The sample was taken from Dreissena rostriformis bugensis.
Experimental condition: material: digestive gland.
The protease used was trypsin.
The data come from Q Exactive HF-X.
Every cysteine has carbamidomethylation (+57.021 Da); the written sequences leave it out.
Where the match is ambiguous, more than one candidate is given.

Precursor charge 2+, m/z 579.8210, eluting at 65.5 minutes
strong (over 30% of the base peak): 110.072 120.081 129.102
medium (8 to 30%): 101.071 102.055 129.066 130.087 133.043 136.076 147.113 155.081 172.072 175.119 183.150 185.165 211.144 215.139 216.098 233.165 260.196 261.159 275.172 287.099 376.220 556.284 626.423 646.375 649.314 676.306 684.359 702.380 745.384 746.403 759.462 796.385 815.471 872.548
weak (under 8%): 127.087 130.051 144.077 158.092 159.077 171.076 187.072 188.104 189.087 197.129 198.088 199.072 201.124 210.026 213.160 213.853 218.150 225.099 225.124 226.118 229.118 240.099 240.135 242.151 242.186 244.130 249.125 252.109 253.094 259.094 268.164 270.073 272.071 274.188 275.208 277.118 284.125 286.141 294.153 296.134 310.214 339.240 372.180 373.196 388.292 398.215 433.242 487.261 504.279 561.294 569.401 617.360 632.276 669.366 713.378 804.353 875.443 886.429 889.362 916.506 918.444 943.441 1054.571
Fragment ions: 147.113 is y1 +K | 275.208 is y2 +K | 388.292 is y3 +L | 646.375 is y5 +EE | 759.462 is y6 +I | 872.548 is y7 +L | 172.072 is b2 +NG | 287.099 is b3 +D | 129.102 is y1-H2O | 130.087 is y1-NH3 | 270.073 is b3-NH3 | 144.077 is a2 | 102.055 is imm(E)
Proposed sequence: NGDLIEELKK
Chance of being right: 90%
PTMs: none
Molecular formula: C50H87N13O18
Calculated mass: 1157.6292 Da
Precursor error: -1.5 ppm
Explained intensity: 25%
Cleavages seen: 7 of 9
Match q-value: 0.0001
Protein match: Glutaredoxin-related protein 5, mitochondrial (DPMN_088325, A0A9D4QWE7)
Observed mass: 1157.627 Da
Order not fixed by the main ion series: N1-G2